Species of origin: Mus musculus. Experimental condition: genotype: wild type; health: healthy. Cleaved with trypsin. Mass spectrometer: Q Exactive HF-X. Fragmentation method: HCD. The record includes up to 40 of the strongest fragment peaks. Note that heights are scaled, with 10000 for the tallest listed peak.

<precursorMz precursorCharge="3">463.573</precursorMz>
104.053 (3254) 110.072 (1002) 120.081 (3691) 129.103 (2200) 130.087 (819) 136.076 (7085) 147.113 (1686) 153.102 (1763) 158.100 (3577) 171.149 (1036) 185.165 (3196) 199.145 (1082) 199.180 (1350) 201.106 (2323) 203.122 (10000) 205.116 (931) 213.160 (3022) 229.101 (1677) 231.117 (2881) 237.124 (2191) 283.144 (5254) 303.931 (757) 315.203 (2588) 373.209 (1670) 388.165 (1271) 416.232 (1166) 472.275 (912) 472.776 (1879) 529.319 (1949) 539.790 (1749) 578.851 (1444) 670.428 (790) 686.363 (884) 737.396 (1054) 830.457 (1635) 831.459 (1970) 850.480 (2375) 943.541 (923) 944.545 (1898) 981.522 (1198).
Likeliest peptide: YFPMLLNHPEK
How sure: confident
PTMs: none; Formula: C66H97N15O16S; Intensity explained: 37%; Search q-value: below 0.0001; Protein match: UDP-GlcNAc:betaGal beta-1,3-N-acetylglucosaminyltransferase 7 (B3gnt7, Q8K0J2); Organism: Mus musculus; Precursor neutral mass: 1387.697 Da; Order taken from the database: Y1-F2, L6-H8, P9-E10
Peak annotations:
| m/z | ion |
|---|---|
| 104.053 | immonium M |
| 110.072 | immonium H |
| 120.081 | immonium F |
| 129.103 | y1-H2O |
| 130.087 | y1-NH3 |
| 136.076 | immonium Y |
| 147.113 | y1 |
| 283.144 | a2 |
| 373.209 | y3 |
| 539.790 | y9++ |
| 737.396 | y6 |
| 850.480 | y7 |
| 981.522 | y8 |
Further peaks fit a co-eluting peptide: MVVLLC[Carbamidomethyl]NLKPAK/3 at m/z 462.61, with b2 231.117, y3 315.203, y6 670.428, y7 830.457, y8 943.541